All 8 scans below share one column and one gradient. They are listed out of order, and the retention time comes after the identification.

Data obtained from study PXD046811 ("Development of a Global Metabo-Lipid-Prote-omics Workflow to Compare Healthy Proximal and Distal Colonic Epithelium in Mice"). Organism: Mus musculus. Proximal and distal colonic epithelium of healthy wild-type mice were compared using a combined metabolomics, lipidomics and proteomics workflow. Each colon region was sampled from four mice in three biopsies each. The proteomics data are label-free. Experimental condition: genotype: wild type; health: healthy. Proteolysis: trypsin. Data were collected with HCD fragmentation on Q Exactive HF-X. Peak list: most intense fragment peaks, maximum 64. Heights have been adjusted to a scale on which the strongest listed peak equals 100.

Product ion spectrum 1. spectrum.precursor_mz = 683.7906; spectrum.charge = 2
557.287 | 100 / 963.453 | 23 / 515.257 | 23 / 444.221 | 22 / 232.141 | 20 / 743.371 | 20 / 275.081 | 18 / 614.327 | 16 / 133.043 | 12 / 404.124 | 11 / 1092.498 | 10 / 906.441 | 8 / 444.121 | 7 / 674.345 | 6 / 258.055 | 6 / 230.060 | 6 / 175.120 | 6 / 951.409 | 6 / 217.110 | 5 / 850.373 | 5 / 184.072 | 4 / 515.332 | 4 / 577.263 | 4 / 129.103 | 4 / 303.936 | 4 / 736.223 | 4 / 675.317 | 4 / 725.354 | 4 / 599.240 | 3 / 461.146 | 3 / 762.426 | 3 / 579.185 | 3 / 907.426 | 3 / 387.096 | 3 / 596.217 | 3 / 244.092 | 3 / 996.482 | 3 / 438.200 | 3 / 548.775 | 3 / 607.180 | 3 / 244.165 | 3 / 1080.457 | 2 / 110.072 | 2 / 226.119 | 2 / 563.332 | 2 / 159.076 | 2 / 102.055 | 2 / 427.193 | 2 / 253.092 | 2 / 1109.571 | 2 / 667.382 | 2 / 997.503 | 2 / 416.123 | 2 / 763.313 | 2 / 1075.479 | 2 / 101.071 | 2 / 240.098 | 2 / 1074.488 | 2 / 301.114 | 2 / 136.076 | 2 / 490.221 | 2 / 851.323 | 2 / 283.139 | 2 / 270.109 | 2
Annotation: 102.06 = imm. E, 133.04 = a1, 136.08 = imm. Y, 175.12 = y1, 232.14 = y2, 244.09 = NE internal, 258.06 = b2-17, 270.11 = PDG internal, 275.08 = b2, 301.11 = NEG internal, 387.10 = b3-17, 404.12 = b3, 427.19 = y4-17, 444.12 = b4-17, 444.22 = y4, 461.15 = b4, 515.26 = y5, 607.18 = b5-17, 614.33 = y6, 725.35 = y7-18, 736.22 = b6-17, 743.37 = y7, 906.44 = y8, 963.45 = y9, 1074.49 = y10-18, 1075.48 = y10-17, 1092.50 = y10
Best hit: C[Carbamidomethyl]NEGYEVAPDGR
Reliability: 99%
Next best: -
Retention time: 40.5 min

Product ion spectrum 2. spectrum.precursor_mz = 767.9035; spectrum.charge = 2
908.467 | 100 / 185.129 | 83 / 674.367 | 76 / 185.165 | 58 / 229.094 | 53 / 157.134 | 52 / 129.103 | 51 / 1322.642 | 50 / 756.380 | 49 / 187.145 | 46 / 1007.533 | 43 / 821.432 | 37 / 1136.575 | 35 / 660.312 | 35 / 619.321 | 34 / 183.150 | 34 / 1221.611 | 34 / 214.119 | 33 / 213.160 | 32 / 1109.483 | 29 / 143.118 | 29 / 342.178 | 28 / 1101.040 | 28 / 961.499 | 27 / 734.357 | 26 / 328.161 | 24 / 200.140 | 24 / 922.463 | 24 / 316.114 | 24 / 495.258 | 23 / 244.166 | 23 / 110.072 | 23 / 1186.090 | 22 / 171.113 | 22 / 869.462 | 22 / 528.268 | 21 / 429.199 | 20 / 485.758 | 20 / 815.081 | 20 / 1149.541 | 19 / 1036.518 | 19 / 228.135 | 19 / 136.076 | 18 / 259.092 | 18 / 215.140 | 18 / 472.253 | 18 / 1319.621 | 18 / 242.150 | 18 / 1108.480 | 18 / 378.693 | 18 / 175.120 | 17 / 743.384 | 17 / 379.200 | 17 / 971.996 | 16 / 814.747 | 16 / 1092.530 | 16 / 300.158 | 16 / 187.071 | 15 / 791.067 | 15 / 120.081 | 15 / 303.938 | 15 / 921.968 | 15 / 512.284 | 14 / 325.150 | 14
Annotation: 120.08 = imm. F, 175.12 = y1, 185.17 = a2, 213.16 = b2, 300.16 = LGE internal, 316.11 = GEE internal, 429.20 = LGEE internal, 528.27 = b5, 674.37 = y6, 821.43 = y7, 908.47 = y8, 1007.53 = y9, 1136.58 = y10, 1322.64 = y12
Best hit: VLGEEVSFPLTMGR
Reliability: 99%
Next best: -
Retention time: 96.5 min

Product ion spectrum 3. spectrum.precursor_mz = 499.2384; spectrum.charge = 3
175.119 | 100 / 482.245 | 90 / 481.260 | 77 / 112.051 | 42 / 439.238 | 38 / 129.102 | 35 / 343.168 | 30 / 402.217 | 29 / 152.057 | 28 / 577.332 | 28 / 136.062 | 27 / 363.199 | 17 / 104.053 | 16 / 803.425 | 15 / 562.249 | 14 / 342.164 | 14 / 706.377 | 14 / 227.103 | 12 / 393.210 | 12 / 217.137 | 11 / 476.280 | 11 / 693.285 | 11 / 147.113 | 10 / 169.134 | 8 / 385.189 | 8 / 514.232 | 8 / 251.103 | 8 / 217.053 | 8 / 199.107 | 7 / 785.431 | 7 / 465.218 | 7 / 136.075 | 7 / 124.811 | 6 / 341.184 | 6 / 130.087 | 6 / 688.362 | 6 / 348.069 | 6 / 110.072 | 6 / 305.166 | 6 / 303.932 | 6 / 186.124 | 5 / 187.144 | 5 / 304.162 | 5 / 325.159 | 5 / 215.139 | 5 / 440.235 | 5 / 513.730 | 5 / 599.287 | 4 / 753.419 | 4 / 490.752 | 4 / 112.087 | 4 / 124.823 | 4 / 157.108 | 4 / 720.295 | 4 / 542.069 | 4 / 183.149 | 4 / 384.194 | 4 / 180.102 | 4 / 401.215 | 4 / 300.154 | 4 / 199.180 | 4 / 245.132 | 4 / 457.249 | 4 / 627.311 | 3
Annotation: 104.05 = imm. M, 112.09 = imm. R-17, 157.11 = y1-18, 175.12 = y1, 186.12 = b2, 343.17 = b4-17, 363.20 = y3, 393.21 = y7-18^2, 402.22 = y7^2, 476.28 = y4, 562.25 = b6, 577.33 = y5, 688.36 = y6-18, 693.29 = b7, 706.38 = y6, 803.43 = y7
Best hit: GKSSSDMPETITSR
Reliability: 99%
Next best: -
Retention time: 40.8 min

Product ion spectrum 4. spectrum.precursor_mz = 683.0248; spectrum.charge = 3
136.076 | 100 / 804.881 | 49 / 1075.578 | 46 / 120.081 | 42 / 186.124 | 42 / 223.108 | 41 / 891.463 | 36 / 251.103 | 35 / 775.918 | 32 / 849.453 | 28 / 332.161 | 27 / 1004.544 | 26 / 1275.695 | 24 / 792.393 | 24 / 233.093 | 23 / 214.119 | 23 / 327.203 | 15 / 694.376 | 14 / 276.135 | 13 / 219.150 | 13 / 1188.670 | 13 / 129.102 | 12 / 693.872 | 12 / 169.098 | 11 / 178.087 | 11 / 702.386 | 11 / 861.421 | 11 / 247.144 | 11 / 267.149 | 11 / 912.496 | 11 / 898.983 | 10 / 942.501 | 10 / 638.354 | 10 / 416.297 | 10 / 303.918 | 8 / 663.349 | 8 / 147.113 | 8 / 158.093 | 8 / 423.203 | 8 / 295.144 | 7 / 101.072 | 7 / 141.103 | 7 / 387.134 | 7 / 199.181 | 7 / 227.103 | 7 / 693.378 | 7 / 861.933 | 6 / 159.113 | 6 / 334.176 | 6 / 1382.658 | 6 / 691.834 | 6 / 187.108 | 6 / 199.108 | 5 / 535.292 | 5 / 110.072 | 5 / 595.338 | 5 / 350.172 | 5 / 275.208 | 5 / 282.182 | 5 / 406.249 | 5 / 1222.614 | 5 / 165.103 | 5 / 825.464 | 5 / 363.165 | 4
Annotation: 101.07 = imm. Q, 120.08 = imm. F, 129.10 = y1-18, 136.08 = imm. Y, 147.11 = y1, 159.11 = SV-28 internal, 169.10 = SV-18 internal, 187.11 = SV internal, 219.15 = VF-28 internal, 223.11 = a2, 233.09 = b2-18, 247.14 = VF internal, 251.10 = b2, 267.15 = FF-28 internal, 275.21 = y2, 276.14 = FQ internal, 295.14 = FF internal, 332.16 = b3-18, 334.18 = SVF internal, 350.17 = b3, 363.17 = FQS internal, 406.25 = y3, 423.20 = FFQ internal, 535.29 = y4, 638.35 = y11^2, 663.35 = y5, 693.38 = y12-18^2, 693.87 = y12-17^2, 694.38 = y12-17^2 13C, 702.39 = y12^2, 775.92 = y13^2, 792.39 = y6, 849.45 = y14^2, 891.46 = y7, 898.98 = y15^2, 942.50 = y16^2, 1004.54 = y8, 1075.58 = y9, 1188.67 = y10, 1275.70 = y11
Best hit: YSVFFQSLAIVEQEMKK
Reliability: 99%
Next best: -
Likely also present: NVLLPEC[Carbamidomethyl]FYSFFDLRK [z=3] - 214.12 = b2, 327.20 = b3, 416.30 = y3, 825.46 = y6, 912.50 = y7, 1382.66 = y10
Retention time: 114.9 min

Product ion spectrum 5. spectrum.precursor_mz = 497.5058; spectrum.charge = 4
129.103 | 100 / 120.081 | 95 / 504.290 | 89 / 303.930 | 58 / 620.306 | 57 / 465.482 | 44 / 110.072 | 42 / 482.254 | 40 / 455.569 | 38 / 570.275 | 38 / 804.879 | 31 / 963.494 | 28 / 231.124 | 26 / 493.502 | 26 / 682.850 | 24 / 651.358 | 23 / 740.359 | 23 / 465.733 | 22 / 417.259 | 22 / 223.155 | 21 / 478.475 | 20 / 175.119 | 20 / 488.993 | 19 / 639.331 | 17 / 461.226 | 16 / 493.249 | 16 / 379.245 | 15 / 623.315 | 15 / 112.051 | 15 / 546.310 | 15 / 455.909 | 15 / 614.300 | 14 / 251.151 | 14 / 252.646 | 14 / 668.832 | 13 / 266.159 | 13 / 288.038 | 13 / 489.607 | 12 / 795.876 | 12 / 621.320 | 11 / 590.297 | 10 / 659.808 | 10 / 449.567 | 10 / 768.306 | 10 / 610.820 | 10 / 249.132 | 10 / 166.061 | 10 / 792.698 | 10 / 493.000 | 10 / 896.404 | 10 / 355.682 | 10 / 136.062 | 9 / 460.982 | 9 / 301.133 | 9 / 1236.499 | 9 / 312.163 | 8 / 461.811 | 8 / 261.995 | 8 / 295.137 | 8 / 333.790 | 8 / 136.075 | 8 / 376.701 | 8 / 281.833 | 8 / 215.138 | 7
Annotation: 110.07 = imm. H, 120.08 = imm. F, 175.12 = y1, 223.16 = HI-28 internal, 249.13 = b2-17, 251.15 = HI internal, 252.65 = y4^2, 266.16 = b2, 312.16 = b5^2, 355.68 = b6^2, 376.70 = y6^2, 379.25 = b3, 417.26 = y3, 455.57 = y12^3, 465.48 = y16^4, 465.73 = y16^4 13C, 482.25 = y8^2, 493.00 = precursor-18^4, 493.25 = precursor-17^4, 493.50 = precursor-17^4 13C, 504.29 = y4, 546.31 = y9^2, 610.82 = y10^2, 620.31 = y16^3, 623.32 = b5, 639.33 = y11^2, 651.36 = y5, 668.83 = b12^2, 682.85 = y12^2, 740.36 = y13^2, 795.88 = y14-18^2, 804.88 = y14^2, 896.40 = b8, 963.49 = y8
Best hit: KHIEDSGEKPNTFSNKR
Reliability: 99%
Next best: -
Retention time: 23.7 min

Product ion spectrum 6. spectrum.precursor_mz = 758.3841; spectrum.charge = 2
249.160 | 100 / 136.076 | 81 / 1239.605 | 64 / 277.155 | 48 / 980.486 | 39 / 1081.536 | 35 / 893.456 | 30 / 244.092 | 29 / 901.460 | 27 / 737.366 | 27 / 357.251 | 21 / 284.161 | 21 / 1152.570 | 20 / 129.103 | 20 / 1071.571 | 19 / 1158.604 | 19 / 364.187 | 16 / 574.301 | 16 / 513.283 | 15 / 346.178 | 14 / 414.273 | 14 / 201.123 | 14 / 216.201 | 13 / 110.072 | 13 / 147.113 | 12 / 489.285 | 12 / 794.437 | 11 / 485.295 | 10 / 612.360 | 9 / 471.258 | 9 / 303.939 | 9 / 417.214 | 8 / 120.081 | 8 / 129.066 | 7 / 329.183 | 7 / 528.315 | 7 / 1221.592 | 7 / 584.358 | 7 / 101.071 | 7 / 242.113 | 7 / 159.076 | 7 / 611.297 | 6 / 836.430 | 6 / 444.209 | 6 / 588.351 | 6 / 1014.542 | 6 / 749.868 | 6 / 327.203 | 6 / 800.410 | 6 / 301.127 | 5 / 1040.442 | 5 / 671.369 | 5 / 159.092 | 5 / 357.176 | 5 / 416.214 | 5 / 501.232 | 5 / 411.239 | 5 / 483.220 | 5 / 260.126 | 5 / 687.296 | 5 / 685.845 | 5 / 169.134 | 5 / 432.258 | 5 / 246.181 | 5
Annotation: 129.10 = y1-18, 136.08 = imm. Y, 147.11 = y1, 159.08 = SA internal, 201.12 = LS internal, 242.11 = SAT-18 internal, 249.16 = a2, 260.13 = SAT internal, 277.16 = b2, 346.18 = b3-18, 357.25 = y3, 364.19 = b3, 414.27 = y4, 417.21 = b4-18, 574.30 = y5, 611.30 = y12-18^2, 737.37 = y6, 749.87 = precursor-17^2, 836.43 = y7, 893.46 = y8, 980.49 = y9, 1081.54 = y10, 1152.57 = y11, 1221.59 = y12-18, 1239.61 = y12
Best hit: YLSATSGVYC[Carbamidomethyl]GPLK
Reliability: 99%
Next best: -
Retention time: 69.2 min

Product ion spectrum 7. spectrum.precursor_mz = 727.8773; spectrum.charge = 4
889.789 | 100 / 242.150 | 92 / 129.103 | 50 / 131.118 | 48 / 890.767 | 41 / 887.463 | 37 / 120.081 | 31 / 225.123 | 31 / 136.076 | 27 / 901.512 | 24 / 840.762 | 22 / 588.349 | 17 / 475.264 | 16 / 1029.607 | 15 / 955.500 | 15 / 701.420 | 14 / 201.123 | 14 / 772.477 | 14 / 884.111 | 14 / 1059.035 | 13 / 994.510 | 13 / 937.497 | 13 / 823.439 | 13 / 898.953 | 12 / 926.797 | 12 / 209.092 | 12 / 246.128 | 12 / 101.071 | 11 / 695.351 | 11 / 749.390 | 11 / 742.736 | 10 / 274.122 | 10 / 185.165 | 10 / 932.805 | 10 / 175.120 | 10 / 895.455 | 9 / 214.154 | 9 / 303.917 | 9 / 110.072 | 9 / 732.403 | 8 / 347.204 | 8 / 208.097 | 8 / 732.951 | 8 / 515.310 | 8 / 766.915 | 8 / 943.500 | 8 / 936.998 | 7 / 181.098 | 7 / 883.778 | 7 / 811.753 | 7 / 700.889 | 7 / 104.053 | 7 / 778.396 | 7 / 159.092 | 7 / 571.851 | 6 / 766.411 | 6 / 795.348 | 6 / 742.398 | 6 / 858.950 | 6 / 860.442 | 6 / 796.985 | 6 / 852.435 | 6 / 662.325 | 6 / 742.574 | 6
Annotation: 101.07 = imm. Q, 104.05 = imm. M, 120.08 = imm. F, 175.12 = y1, 214.15 = a2, 225.12 = b2-17, 242.15 = b2, 347.20 = y3, 475.26 = y4, 515.31 = y9^2, 571.85 = y10^2, 588.35 = y5, 700.89 = y12^2, 766.41 = y13^2, 766.92 = y13^2 13C, 772.48 = y7, 811.75 = y22^3, 823.44 = y14^2, 840.76 = y23^3, 858.95 = y15^2, 887.46 = y16^2, 889.79 = y24^3, 901.51 = y8, 937.00 = y17^2, 937.50 = y17^2 13C, 994.51 = y18^2, 1029.61 = y9, 1059.04 = y19^2
Best hit: LQFSTSKEDVGANMEEIKEALIQATR
Reliability: 99%
Next best: -
Retention time: 104.3 min

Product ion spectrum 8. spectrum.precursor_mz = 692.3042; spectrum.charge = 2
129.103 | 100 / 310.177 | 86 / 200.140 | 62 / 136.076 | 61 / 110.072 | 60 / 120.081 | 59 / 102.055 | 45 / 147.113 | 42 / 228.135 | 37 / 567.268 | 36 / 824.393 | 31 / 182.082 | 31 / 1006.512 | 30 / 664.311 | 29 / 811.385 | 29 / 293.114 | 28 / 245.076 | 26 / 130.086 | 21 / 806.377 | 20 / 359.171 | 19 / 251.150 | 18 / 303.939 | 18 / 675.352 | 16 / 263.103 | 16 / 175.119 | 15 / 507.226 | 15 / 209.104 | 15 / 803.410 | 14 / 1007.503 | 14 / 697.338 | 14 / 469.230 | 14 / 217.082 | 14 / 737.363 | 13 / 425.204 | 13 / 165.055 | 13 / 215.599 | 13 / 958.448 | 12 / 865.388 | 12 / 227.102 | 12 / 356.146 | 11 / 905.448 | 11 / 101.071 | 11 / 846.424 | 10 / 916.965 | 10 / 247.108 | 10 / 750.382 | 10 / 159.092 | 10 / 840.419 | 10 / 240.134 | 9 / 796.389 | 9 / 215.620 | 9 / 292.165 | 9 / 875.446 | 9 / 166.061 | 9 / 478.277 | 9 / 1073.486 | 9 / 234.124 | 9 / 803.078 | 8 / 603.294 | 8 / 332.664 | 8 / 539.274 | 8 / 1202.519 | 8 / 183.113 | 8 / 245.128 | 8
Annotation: 102.06 = imm. E, 110.07 = imm. H, 120.08 = imm. F, 136.08 = imm. Y, 182.08 = y1, 209.10 = b2, 293.11 = y2-18, 332.66 = b6^2, 359.17 = PNF internal, 507.23 = PFFD internal, 539.27 = a5, 567.27 = b5, 603.29 = PNFPF internal, 664.31 = b6, 811.39 = b7, 958.45 = b8, 1073.49 = b9, 1202.52 = b10
Best hit: AHPNFPFFDEY
Reliability: 99%
Next best: -
Retention time: 100.3 min